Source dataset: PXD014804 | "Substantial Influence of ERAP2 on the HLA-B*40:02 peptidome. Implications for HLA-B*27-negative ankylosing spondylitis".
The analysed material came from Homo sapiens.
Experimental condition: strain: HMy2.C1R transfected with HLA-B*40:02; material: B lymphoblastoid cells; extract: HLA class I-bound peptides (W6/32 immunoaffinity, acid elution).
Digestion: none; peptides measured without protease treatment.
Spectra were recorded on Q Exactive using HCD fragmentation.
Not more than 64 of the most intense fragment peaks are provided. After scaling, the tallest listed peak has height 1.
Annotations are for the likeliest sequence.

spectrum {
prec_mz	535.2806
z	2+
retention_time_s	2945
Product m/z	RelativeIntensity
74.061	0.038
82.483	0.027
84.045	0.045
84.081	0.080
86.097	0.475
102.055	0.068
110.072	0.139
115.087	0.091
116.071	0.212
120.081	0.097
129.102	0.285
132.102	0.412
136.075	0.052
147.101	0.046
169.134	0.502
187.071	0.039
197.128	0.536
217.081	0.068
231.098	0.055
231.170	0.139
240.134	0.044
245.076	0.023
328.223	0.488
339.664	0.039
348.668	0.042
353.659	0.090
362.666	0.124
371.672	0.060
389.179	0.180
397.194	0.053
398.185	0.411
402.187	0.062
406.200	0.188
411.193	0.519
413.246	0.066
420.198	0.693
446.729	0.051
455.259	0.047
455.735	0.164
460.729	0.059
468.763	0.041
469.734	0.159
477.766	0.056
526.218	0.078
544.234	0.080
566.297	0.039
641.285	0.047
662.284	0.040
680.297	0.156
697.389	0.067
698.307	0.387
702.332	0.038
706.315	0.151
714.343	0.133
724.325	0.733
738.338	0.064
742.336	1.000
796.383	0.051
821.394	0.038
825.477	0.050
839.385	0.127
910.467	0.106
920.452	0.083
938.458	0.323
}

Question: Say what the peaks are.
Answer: 132.102 (y1+), 231.170 (y2+), 455.259 (y4+), 697.389 (y6+), 825.477 (y7+), 413.246 (y7++), 477.766 (y8++), 245.076 (b2+), 702.332 (b6+), 839.385 (b7+), 420.198 (b7++), 938.458 (b8+), 469.734 (b8++), 468.763 (y8-H2O++), 411.193 (b7-H2O++), 920.452 (b8-H2O+), 460.729 (b8-H2O++), 217.081 (a2+), 910.467 (a8+), 84.045 (Imm-E-H2O), 84.081 (Imm-K-NH3), 86.097 (Imm-L/I), 102.055 (Imm-E), 110.072 (Imm-H)

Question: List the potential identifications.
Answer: DEKEISHVL
How sure: confident, 98%
Probable second peptide in the scan: EEREPTPVL (2+), giving 328.223 (y3+), 544.234 (b4+), 641.285 (b5+), 742.336 (b6+)